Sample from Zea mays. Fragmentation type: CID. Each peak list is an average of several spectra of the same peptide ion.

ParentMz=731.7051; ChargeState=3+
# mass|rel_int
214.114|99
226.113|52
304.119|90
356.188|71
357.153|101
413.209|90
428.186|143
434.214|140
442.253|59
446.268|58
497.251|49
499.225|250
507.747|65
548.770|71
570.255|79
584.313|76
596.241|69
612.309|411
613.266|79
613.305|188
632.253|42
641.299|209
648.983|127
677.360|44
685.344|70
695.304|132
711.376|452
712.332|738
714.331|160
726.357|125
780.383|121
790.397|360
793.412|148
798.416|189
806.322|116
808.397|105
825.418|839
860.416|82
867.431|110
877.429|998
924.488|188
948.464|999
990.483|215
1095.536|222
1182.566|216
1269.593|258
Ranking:
1) VNPQMAALVSSFASNETLWK (confidence 0.99)
Elemental formula: C98H153N25O30S; Protein: Peroxidase 1 (PER1, A5H8G4); Protein positions: 289-308; Species: Zea mays
Labelled peaks: 214.114 b2 | 226.113 int(PQ) | 357.153 int(PQM) | 428.186 int(PQMA) | 446.268 y3 | 499.225 int(PQMAA) | 570.255 b5 | 612.309 int(PQMAAL) | 613.305 a6 | 641.299 b6 | 695.304 b7-NH3 | 712.332 b7 | 790.397 y6 | 808.397 b8-NH3 | 825.418 b8 | 860.416 y7-NH3 | 877.429 y7 | 924.488 b9 | 948.464 y8 | 990.483 y18²⁺ | 1095.536 y9 | 1182.566 y10 | 1269.593 y11